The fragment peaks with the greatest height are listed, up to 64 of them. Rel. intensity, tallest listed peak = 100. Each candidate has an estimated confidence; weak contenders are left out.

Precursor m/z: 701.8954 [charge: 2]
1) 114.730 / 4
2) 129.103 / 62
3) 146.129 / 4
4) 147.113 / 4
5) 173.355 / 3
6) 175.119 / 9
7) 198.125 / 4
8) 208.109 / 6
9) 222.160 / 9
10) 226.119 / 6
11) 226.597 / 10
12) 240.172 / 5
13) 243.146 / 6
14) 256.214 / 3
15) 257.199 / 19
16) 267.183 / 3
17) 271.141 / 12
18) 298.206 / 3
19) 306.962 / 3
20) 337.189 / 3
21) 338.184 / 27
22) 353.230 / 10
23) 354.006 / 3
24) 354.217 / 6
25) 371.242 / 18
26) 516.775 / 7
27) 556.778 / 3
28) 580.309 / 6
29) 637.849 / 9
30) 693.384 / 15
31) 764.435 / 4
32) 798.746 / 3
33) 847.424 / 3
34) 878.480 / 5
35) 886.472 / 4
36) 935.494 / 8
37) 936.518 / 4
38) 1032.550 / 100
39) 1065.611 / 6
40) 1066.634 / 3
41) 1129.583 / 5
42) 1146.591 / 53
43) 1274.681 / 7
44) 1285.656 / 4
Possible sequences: {"KKNPGNALLEYR": "99%"}
Elemental formula: C62H103N19O18
Calculated mass: 1401.7728 Da
Precursor mass error: +2.4 ppm
Share of listed intensity explained: 66%
Backbone bonds with an ion: 10 of 11
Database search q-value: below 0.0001
Precursor neutral mass: 1401.776 Da
Residues whose order the peaks leave open: L9-E10
Annotation:
m/z 175.119: y1
m/z 240.172: b2-NH3
m/z 243.146: internal KN
m/z 257.199: b2
m/z 338.184: y2
m/z 353.230: b3-H2O
m/z 354.217: b3-NH3
m/z 371.242: b3
m/z 516.775: y9 2+
m/z 580.309: y4
m/z 637.849: y11 2+
m/z 693.384: y5
m/z 764.435: y6
m/z 878.480: y7
m/z 935.494: y8
m/z 1032.550: y9
m/z 1065.611: b10
m/z 1129.583: y10-NH3
m/z 1146.591: y10
m/z 1274.681: y11

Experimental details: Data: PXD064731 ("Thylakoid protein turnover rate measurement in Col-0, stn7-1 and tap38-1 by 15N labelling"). The origin of the sample is Arabidopsis thaliana. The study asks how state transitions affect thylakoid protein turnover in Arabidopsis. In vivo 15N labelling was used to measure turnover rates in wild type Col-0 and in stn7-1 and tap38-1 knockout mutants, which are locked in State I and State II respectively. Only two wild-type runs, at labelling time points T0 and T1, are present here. Sample conditions: strain: Col-0; genotype: wild type; treatment: 15N metabolic labelling. Digestion was done with trypsin. Instrument: Orbitrap Exploris 240; fragmentation: HCD.